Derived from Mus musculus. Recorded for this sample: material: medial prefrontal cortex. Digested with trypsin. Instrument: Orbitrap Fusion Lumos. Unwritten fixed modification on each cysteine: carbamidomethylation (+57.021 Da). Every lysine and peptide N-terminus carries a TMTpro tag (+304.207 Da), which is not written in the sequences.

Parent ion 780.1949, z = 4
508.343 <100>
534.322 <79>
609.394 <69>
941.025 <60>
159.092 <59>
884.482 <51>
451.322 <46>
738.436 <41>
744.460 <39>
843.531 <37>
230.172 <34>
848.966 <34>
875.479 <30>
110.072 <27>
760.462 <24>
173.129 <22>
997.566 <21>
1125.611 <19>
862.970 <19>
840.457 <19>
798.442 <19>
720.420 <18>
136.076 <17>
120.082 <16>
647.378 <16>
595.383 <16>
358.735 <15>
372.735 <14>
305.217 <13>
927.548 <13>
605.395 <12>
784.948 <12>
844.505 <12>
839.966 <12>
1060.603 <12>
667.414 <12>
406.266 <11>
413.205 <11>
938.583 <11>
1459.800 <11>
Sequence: TQPIVLGTASADHTALLWSIETGK
Certainty: 99%
Alternatives: none found
PTMs: only the fixed ones | Monoisotopic mass: 3116.7367 Da | Share of listed intensity explained: 73% | Bond coverage: 13 of 23 | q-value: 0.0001 | From protein: WD repeat-containing protein 37 (Wdr37, Q8CBE3) | Residues: 167-190 | Species: Mus musculus | Precursor neutral mass: 3116.750 Da | Residues the ladder does not order: P3-I4, L6-H13, W18-I20
Marked peaks:
508.343 <100> y2
534.322 <79> b2
609.394 <69> y3
941.025 <60> b16 2+
159.092 <59> imm. W
884.482 <51> b15 2+
451.322 <46> y1
738.436 <41> y4
744.460 <39> b4
843.531 <37> b5
230.172 <34> n/a
848.966 <34> b14 2+
875.479 <30> b15-H2O 2+
110.072 <27> imm. H
760.462 <24> n/a
173.129 <22> n/a
997.566 <21> b17 2+
1125.611 <19> b19-NH3 2+
862.970 <19> n/a
840.457 <19> b14-NH3 2+
798.442 <19> b13 2+
720.420 <18> y4-H2O
136.076 <17> n/a
120.082 <16> n/a
647.378 <16> n/a
595.383 <16> n/a
358.735 <15> n/a
372.735 <14> n/a
305.217 <13> tag ion
927.548 <13> n/a
605.395 <12> n/a
784.948 <12> n/a
844.505 <12> n/a
839.966 <12> b14-H2O 2+
1060.603 <12> n/a
667.414 <12> n/a
406.266 <11> b1
413.205 <11> n/a
938.583 <11> n/a
1459.800 <11> n/a